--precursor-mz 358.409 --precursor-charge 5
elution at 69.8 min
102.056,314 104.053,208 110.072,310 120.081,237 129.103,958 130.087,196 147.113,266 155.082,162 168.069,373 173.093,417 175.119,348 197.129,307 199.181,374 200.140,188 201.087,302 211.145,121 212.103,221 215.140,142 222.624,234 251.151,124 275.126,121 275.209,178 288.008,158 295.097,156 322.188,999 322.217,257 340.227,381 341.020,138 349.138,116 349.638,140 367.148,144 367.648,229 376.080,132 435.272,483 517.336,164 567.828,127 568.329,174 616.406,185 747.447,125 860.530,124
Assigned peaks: 102.056 = Imm-E, 104.053 = Imm-M, 110.072 = Imm-H, 129.103 = y1-H2O, 130.087 = y1-NH3, 147.113 = y1, 173.093 = a2, 201.087 = b2, 275.209 = y2, 517.336 = y4, 567.828 = y9++, 568.329 = y9++ isotope, 616.406 = y5, 747.447 = y6, 860.530 = y7
Possible identities:
- AELINIHHLMVELKK - 0.99
Modified residues: none
Molecular formula: C81H138N22O21S
Calculated monoisotopic mass: 1787.0128 Da
Cleavages seen: 8 of 14
Protein's organism: Homo sapiens
Order not fixed by the main ion series: A1-E2, L3-I6, E12-L13

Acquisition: This sample is of Homo sapiens origin. Recorded for this sample: material: kidney tissue; method: LC-MS/MS, Q Exactive HF. Peptides were produced with trypsin as the protease. The method of fragmentation was HCD.